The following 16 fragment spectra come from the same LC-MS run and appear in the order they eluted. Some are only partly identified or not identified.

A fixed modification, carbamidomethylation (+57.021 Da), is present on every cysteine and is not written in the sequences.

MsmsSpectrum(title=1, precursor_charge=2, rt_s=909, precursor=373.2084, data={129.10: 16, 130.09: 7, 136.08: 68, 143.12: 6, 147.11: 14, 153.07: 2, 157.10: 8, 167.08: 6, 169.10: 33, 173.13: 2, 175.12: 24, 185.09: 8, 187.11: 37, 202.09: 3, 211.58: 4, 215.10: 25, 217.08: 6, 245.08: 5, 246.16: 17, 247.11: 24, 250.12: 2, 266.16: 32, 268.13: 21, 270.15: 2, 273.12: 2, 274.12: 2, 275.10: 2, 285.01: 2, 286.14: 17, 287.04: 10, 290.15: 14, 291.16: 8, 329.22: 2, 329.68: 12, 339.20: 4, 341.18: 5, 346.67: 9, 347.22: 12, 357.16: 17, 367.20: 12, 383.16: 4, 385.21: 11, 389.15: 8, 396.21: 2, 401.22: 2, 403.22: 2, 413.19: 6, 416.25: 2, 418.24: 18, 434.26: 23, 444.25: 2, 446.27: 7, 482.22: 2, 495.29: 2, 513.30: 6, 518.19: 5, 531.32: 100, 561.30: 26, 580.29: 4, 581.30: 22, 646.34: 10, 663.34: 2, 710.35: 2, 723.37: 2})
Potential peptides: {"VDPSTVK": 0.95}
Precursor error: +0.6 ppm | Bond coverage: 4 of 6 | Protein match: Large ribosomal subunit protein uL1 (rplA, Q57CP5) | Protein's organism: Brucella abortus | Neutral mass: 744.402 Da
Annotated peaks: {"y(1)-H2O": 129.10, "y(1)-NH3": 130.09, "y(1)": 147.11, "a(2)": 187.11, "b(2)": 215.10, "y(5)++": 266.16, "int(PST-H2O)": 268.13, "int(PST)": 286.14, "y(3)-H2O": 329.22, "int(PSTV)": 385.21, "y(4)-H2O": 416.25, "y(4)": 434.26, "b(5)-H2O": 482.22, "y(5)-H2O": 513.30, "y(5)": 531.32, "b(6)-H2O": 581.30, "y(6)": 646.34}

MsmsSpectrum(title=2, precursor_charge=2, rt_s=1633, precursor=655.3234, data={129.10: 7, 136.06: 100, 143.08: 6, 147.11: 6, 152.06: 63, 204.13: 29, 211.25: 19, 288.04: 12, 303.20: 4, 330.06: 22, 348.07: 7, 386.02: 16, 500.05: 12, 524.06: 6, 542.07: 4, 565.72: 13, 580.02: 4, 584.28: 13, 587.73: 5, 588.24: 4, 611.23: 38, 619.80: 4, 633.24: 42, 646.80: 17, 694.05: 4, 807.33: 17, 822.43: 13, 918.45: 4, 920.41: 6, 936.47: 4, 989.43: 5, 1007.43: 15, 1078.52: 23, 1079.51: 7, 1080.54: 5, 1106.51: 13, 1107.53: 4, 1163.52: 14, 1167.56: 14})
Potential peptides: no peptide assigned
Neutral mass: 1308.632 Da

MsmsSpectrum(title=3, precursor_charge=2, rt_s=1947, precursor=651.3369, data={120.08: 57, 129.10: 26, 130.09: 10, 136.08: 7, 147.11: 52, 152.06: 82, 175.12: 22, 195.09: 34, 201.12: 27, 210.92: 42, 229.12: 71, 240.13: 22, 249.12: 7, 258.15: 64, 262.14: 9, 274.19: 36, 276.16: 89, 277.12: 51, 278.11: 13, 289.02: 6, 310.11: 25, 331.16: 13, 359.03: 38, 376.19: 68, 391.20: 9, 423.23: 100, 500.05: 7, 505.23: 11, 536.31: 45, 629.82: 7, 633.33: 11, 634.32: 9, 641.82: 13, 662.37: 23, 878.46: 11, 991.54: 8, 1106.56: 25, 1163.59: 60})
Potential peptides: unidentified
Neutral mass: 1300.659 Da

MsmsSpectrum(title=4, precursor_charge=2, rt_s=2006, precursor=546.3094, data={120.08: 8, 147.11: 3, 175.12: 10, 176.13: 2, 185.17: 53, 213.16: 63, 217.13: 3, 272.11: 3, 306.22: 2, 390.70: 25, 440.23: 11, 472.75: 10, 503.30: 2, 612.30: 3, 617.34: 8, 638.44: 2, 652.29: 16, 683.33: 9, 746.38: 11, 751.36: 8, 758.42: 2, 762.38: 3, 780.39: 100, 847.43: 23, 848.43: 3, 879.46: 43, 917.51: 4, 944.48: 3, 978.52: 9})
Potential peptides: unassigned
Neutral mass: 1090.604 Da

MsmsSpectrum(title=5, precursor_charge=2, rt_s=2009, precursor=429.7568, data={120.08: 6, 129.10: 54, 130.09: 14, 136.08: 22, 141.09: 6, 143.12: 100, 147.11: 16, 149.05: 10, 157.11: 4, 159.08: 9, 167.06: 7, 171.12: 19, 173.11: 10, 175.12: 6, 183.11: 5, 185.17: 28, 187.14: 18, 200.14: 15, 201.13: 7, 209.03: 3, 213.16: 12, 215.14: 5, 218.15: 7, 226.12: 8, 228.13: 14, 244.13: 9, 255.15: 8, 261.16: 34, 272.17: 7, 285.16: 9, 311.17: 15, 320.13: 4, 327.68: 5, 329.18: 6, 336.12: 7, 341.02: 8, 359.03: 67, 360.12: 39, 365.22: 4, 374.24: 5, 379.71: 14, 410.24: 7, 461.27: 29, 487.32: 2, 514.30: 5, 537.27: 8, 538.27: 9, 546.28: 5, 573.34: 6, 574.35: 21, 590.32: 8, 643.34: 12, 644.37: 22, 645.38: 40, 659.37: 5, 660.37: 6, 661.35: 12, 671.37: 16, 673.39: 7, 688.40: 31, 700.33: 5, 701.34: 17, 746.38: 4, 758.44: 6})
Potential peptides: {"GLNLTVNK": 0.85}
Precursor error: +2.3 ppm | Bond coverage: 5 of 7 | Protein match: ABC transporter, ATP-binding protein (BruAb1_0941, Q57DH9) | Protein's organism: Brucella abortus | Neutral mass: 857.499 Da
Annotated peaks: {"y(1)-H2O": 129.10, "a(2)": 143.12, "y(1)": 147.11, "y(2)-NH3": 244.13, "y(2)": 261.16, "b(3)": 285.16, "int(NLT-H2O)": 311.17, "int(NLT)": 329.18, "y(4)": 461.27, "y(6)-NH3": 671.37, "y(6)": 688.40}

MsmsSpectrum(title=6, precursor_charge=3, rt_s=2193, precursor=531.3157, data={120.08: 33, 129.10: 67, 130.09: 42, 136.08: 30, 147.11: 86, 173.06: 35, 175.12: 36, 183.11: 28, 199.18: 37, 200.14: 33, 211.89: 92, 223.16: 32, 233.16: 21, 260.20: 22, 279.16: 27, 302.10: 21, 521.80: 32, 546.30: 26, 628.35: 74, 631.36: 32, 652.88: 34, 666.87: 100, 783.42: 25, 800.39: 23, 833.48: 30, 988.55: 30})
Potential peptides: {"RLDRPLPENAVALK": 0.90}
Precursor error: +2.9 ppm | Bond coverage: 4 of 13 | Protein match: Sun, sun protein (sun, Q57B73) | Protein's organism: Brucella abortus | Neutral mass: 1590.925 Da
Annotated peaks: {"y(1)-H2O": 129.10, "y(1)-NH3": 130.09, "y(1)": 147.11, "y(2)": 260.20, "b(9)++": 546.30, "b(11)++": 631.36, "y(12)-H2O++": 652.88, "b(12)++": 666.87}

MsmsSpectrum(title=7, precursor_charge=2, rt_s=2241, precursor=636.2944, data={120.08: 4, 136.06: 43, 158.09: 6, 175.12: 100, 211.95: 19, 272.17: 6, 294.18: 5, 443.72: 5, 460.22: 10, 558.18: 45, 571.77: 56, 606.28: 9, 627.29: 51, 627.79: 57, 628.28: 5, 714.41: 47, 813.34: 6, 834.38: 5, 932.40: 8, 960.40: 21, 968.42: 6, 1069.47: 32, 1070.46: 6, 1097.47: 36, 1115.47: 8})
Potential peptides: not identified
Neutral mass: 1270.574 Da

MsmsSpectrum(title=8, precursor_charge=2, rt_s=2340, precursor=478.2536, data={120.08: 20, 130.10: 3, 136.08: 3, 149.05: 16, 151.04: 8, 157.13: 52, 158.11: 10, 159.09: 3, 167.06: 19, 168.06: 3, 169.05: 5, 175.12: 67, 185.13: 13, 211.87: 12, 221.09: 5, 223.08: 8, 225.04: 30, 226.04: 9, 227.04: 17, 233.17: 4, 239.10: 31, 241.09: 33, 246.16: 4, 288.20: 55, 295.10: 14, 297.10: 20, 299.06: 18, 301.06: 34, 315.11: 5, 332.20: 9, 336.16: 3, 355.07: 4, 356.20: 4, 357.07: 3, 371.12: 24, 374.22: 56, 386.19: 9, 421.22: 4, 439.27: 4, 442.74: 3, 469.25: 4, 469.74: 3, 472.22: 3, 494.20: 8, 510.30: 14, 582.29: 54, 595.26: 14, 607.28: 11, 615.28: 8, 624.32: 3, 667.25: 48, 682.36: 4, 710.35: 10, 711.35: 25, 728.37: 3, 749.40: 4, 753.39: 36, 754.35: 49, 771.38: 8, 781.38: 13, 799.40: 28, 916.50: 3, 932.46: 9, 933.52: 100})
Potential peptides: no peptide assigned
Neutral mass: 954.493 Da

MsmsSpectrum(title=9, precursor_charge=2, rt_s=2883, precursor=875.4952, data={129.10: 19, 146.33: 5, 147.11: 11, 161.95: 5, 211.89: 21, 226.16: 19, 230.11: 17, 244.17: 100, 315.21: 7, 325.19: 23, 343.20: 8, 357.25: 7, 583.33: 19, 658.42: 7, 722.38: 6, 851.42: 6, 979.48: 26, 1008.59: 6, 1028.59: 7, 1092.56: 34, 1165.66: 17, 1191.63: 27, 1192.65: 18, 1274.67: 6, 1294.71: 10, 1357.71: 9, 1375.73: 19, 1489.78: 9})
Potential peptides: no reliable match
Neutral mass: 1748.976 Da

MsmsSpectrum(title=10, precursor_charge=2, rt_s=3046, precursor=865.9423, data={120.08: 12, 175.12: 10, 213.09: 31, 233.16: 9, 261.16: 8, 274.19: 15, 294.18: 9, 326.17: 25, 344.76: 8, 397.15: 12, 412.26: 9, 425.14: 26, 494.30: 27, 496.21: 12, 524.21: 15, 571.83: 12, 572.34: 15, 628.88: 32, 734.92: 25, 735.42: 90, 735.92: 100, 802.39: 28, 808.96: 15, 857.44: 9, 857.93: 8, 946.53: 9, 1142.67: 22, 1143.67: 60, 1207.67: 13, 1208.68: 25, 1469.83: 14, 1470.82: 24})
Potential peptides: {"GDDHVTNTGVQISIFK": 0.85}
Precursor error: +3.8 ppm | Bond coverage: 4 of 15 | Protein match: Glutamate--tRNA ligase 1 (gltX1, Q57DB3) | Protein's organism: Brucella abortus | Neutral mass: 1729.870 Da
Annotated peaks: {"imm. F": 120.08, "y(2)": 294.18, "a(4)": 397.15, "b(4)": 425.14, "y(4)": 494.30, "b(5)": 524.21, "precursor-NH3++": 857.44, "y(11)": 1207.67}

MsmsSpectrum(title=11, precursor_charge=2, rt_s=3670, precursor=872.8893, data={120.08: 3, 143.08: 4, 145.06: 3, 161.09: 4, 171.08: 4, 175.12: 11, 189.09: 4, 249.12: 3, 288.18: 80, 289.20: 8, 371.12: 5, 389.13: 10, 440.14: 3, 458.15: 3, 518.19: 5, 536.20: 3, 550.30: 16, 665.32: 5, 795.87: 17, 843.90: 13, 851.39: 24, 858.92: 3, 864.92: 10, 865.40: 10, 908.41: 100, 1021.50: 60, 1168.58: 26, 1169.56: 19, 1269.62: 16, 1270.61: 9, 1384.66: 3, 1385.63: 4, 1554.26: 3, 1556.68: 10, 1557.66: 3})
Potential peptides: none found
Neutral mass: 1743.764 Da

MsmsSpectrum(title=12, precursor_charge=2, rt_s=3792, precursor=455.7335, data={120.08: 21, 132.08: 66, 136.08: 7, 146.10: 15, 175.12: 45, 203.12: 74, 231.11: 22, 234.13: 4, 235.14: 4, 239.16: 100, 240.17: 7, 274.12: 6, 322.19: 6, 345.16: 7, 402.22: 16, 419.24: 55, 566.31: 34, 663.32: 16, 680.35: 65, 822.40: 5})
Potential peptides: unassigned
Neutral mass: 909.452 Da

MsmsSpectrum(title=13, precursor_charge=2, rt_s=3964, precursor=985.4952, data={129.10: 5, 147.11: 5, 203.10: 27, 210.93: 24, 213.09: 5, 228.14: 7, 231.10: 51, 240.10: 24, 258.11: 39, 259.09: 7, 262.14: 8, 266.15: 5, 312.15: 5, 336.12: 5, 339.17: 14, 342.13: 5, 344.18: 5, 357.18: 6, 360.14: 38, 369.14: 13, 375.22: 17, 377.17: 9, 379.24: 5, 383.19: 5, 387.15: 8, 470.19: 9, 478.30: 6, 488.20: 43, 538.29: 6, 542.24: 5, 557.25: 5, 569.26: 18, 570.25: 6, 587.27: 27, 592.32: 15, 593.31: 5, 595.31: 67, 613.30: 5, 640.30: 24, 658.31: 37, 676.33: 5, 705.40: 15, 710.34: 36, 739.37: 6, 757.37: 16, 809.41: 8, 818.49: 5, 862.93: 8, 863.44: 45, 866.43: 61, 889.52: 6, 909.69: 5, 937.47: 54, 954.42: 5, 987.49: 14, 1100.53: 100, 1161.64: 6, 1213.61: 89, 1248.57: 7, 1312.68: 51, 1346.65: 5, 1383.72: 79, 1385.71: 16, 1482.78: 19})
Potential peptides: unidentified
Neutral mass: 1968.976 Da
Some peaks fit a peptide that may have been co-isolated: TEEQVAVIYAGVNGYLDK [z=2] - y(1) 147.11, b(2) 231.10, y(2) 262.14, b(3) 360.14, y(3) 375.22, b(4) 488.20, y(4) 538.29, b(5) 587.27, y(5) 595.31, b(6) 658.31, b(7) 757.37

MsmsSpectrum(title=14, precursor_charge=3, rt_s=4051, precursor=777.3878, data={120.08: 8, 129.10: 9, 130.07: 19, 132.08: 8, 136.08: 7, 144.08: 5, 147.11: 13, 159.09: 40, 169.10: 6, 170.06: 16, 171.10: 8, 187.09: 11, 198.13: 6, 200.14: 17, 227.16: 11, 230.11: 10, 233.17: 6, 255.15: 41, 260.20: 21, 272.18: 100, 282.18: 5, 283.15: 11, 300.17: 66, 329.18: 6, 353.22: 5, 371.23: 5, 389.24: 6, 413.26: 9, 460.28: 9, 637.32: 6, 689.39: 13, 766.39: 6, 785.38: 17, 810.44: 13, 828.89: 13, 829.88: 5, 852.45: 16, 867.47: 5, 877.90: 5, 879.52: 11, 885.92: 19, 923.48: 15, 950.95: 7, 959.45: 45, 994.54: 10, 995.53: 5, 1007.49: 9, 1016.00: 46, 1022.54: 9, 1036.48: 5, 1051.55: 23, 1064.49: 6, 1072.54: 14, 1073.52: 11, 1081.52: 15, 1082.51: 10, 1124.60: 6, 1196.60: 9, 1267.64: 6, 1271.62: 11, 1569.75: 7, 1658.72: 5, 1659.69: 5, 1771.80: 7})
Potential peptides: no peptide assigned
Neutral mass: 2329.142 Da

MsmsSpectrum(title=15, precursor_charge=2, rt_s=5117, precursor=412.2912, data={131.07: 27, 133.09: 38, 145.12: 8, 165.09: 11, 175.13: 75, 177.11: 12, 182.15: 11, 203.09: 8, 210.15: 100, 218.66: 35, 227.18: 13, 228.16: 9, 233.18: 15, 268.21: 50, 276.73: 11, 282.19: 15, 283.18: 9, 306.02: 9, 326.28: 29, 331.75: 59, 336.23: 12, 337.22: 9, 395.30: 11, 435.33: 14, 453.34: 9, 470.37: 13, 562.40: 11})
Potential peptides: no reliable match
Neutral mass: 822.568 Da

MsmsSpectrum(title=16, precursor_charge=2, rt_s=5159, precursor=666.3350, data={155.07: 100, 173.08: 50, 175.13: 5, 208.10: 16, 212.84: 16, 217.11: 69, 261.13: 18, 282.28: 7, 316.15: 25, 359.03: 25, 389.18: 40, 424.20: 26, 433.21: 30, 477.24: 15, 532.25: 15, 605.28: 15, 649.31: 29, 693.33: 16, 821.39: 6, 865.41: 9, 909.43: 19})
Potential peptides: not identified
Neutral mass: 1330.655 Da

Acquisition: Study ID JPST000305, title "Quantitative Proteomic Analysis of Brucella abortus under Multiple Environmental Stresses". Sample from Brucella abortus. The sample: strain: 104-M; material: cells. Proteolysis: trypsin. The mass spectrometer used for acquisition was Q Exactive.